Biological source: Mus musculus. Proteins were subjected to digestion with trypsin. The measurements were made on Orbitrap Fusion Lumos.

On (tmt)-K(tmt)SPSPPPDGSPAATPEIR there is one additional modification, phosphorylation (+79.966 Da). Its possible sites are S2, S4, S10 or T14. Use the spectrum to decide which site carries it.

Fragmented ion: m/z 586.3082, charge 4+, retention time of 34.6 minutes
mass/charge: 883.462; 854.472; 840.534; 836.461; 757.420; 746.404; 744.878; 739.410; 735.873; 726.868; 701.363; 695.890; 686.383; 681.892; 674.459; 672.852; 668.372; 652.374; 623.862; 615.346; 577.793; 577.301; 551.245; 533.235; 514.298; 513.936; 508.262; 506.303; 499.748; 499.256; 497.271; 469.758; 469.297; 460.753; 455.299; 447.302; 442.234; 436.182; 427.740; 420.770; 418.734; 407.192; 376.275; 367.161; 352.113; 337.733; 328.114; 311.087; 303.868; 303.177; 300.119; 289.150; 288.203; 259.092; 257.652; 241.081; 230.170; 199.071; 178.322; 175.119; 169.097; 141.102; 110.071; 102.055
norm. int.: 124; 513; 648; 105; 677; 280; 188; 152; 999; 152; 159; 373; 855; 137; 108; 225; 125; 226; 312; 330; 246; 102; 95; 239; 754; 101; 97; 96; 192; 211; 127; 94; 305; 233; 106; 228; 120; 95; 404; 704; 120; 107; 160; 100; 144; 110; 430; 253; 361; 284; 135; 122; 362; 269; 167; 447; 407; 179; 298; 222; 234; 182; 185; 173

Localized to S4: (tmt)-K(tmt)SPS(ph)PPPDGSPAATPEIR. Take b2(2+) at 337.733 and b2 at 674.459: this evidence fits S4 and not S2. The ions b4(2+) at 469.758, b8(2+) at 672.852 and b9(2+) at 701.363 fit S4 and not S10. Supporting ion data: y6 at 686.383, y7 at 757.420 and y8 at 854.472. Fit: S4, not T14.

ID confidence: 0.98
Assignments: {"102.06": "Imm-E", "141.10": "PA-CO internal", "169.10": "PA internal", "175.12": "y1", "230.17": "tag ion", "257.65": "y4(2+)", "288.20": "y2", "337.73": "b2(2+)", "367.16": "PPDG internal", "407.19": "PPPD internal", "418.73": "y8-H2O(2+)", "420.77": "b4-H3PO4(2+)", "427.74": "y8(2+)", "460.75": "b4-H2O(2+)", "469.30": "b5-H3PO4(2+)", "469.76": "b4(2+)", "497.27": "y4-NH3", "514.30": "y4", "551.25": "PPPDGS internal", "615.35": "y5", "623.86": "b8-H3PO4(2+)", "652.37": "b9-H3PO4(2+)", "668.37": "y6-H2O", "672.85": "b8(2+)", "674.46": "b2", "686.38": "y6", "695.89": "b10-H3PO4(2+)", "701.36": "b9(2+)", "735.87": "b10-H2O(2+)", "739.41": "y7-H2O", "744.88": "b10(2+)", "757.42": "y7", "836.46": "y8-H2O", "840.53": "b4-H3PO4", "854.47": "y8"}